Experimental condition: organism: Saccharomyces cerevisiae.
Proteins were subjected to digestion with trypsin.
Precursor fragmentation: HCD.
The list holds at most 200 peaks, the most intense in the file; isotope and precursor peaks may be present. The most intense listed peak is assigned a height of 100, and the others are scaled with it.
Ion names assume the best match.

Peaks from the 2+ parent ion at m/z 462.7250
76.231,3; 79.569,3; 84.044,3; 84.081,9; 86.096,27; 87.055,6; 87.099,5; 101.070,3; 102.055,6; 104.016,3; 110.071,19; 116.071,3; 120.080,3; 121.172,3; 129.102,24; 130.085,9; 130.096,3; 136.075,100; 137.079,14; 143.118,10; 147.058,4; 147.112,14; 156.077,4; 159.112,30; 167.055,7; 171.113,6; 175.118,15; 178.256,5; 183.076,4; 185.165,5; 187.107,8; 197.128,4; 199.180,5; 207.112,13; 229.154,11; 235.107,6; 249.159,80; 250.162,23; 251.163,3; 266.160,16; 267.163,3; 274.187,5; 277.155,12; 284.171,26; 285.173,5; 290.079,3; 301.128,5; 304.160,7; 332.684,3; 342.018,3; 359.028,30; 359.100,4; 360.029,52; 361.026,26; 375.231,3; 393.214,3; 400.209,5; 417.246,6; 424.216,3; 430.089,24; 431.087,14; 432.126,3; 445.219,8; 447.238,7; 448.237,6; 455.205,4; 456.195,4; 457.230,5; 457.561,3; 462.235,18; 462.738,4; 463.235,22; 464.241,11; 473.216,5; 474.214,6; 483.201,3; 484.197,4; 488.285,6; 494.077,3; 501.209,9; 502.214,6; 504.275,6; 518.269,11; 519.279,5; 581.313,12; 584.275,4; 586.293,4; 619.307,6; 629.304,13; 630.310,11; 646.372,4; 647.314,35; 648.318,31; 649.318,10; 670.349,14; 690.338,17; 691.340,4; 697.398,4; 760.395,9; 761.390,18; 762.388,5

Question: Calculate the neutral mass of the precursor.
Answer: Using (m/z − 1.00728) × 2, the mass is 923.435 Da.

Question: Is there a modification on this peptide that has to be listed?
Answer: Nope.

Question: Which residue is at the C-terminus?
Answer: Arginine, i.e. R.

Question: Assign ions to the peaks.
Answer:
- imm. E-H2O, 84.044
- imm. E, 102.055
- imm. Y, 136.075
- imm. Y M+1, 137.079
- y1, 175.118
- a2, 207.112
- b2, 235.107
- y2, 304.160
- y4, 504.275
- y5, 619.307
- y6, 690.338
- y6 M+1, 691.340

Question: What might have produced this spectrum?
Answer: YAADTVER
Posterior probability: 99%

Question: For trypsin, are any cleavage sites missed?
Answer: None.

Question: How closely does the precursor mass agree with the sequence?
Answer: Calc. m/z 462.7247, error +0.6 ppm.